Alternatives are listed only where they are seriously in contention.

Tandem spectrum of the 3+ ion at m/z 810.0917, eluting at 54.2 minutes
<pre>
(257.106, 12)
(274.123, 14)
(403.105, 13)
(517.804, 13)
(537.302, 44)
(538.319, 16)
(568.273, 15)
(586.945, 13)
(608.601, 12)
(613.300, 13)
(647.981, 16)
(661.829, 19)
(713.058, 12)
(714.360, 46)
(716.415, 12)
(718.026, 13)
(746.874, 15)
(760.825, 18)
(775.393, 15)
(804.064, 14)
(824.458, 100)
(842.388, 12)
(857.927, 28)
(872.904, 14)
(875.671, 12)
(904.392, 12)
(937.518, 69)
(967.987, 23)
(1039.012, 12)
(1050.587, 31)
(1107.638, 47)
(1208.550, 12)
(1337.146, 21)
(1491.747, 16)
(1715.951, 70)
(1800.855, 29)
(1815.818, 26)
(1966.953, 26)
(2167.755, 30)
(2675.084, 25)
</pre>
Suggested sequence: LC[Carbamidomethyl]PIETPEGPNIGLISSLGVYAK
Confidence: fairly confident, 90%
Matched intensity: 39% | Species: Flavobacterium johnsoniae | Residues the ladder does not order: L1-C2, P3-E5, P7-G9, P10-N11, G13-L14, S16-L18, G19-K23
Peak annotations:
y5 537.302
y8 824.458
y9 937.518
y11 1107.638
y14^2+ 716.415
b2 274.123
b5 613.300
b6 714.360
b11 1208.550
b14 1491.747

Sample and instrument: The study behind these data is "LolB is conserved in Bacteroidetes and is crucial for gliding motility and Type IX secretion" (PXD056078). Source organism: Flavobacterium johnsoniae. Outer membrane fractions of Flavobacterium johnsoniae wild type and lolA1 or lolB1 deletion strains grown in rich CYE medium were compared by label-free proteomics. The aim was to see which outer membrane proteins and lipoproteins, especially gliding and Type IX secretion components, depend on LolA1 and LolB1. The proteins had been digested by trypsin. Which instrument? timsTOF Pro.